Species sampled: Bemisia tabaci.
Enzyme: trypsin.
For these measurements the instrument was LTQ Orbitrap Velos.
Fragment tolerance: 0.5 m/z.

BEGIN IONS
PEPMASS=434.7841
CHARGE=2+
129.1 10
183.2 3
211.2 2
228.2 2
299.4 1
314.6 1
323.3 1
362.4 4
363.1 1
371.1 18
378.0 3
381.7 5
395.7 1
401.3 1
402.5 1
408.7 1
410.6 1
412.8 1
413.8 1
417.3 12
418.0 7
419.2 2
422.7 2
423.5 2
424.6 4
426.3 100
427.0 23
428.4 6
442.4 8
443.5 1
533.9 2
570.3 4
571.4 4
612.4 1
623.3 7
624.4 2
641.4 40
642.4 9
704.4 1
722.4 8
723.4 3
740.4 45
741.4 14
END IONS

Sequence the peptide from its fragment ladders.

The precursor ion at m/z 434.7841 carries charge 2+, so its neutral mass is 867.554 Da.

With water plus a proton (19.018) as the starting point, the y ladder from the C-terminus reads:
y 442.4: +423.4 = residues not identified by this step
y 570.3: +127.9 = K/Q
y 641.4: +71.1 = A
y 740.4: +99.0 = V
Subtracting the last y ion from MH+: 128.2 = K/Q

b ladder, starting at 1.007 for a proton, read from the N-terminus:
b2 228.2: +227.2 = a gap that could be A + R, or K/Q + V, or L/I + N
b 722.4: +494.2 = residues not identified by this step
The whole peptide (MH+ - H2O) lies 128.2 above the last b ion, matching K/Q

Across the two ladders, b 722.4 to the complement of y 442.4: 295.2 = residues not identified by this step

What the steps support is (K/Q)VA(K/Q){295.2}(K/Q); they leave the rest open.

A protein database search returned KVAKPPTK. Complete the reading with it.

295.2 = PPT (calculated 295.153)
Whole peptide: calculated 867.554 Da, measured 867.554.

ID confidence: confident, 99%
Peak identities: y1-H2O (129.1) | b2-NH3 (211.2) | b2 (228.2) | y7++ (371.1) | precursor-H2O++ (426.3) | y4 (442.4) | y4 isotope (443.5) | y5 (570.3) | y6-H2O (623.3) | y6 (641.4) | y6 isotope (642.4) | b7 (722.4) | y7 (740.4) | y7 isotope (741.4)